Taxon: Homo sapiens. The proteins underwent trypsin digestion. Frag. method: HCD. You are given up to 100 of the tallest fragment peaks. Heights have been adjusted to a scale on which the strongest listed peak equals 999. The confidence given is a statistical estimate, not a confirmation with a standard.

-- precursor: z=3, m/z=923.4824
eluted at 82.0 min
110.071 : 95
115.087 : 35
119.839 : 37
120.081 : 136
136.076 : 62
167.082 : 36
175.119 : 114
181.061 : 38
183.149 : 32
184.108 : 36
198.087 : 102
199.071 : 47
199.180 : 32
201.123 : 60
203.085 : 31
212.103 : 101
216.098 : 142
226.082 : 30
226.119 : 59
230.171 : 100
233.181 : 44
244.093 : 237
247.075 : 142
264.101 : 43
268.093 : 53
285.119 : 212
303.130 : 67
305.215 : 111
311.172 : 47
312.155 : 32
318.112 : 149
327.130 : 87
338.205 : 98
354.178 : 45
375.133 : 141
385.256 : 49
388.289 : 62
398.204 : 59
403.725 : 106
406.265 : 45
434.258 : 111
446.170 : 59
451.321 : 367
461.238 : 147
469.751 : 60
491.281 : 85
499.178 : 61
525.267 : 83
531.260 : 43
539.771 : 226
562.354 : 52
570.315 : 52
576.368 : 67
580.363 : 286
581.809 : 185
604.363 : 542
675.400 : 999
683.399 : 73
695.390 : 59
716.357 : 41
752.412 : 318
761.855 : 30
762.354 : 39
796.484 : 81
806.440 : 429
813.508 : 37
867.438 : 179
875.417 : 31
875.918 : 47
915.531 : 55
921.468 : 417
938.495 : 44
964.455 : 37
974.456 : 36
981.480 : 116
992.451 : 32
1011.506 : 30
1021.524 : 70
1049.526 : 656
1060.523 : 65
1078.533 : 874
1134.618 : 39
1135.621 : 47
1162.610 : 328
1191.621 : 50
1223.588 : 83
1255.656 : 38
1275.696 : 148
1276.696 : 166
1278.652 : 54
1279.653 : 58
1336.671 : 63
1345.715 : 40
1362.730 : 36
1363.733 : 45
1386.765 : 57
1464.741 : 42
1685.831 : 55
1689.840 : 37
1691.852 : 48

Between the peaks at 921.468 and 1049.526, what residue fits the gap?
The peaks are 128.058 apart, matching glutamine (Q) with residue mass 128.059.

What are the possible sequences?
(tmtpro)-EGIAMDQLLSQSLPNDGDEK(tmtpro) (0.99)

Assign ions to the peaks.
b4 at 675.40, y7 at 1078.53, b7 at 1049.53, b3 at 604.36, b5 at 806.44, b6 at 921.47, y1 at 451.32, b8 at 1162.61, y4 at 752.41, y2 at 580.36, int. DQ at 244.09, y7^2 at 539.77, int. SQS-H2O at 285.12, y5 at 867.44, b9 isotope at 1276.70, int. AMD at 318.11, b9 at 1275.70, int. MD at 247.08, int. SQ at 216.10, int. MDQ at 375.13, y6 at 981.48, intact tag at 305.22, b1 at 434.26, int. SQ-H2O at 198.09, int. PN at 212.10, int. PND at 327.13, b2 at 491.28, int. SQS at 303.13, a3 at 576.37, y7-H2O at 1060.52, int. PNDGD at 499.18, int. LS at 201.12, int. AMDQ at 446.17, y3 at 695.39, y9 isotope at 1279.65, y9 at 1278.65, y2-H2O at 562.35, y8 at 1191.62, a8 isotope at 1135.62, b10 isotope at 1363.73, a1 at 406.27, y7-NH3^2 at 531.26, a8 at 1134.62, y6-NH3 at 964.46, int. PN-CO at 184.11, b10 at 1362.73, int. AM at 203.09

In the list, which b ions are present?
b1, b2, b3, b4, b5, b6, b7, b8, b9 and b10.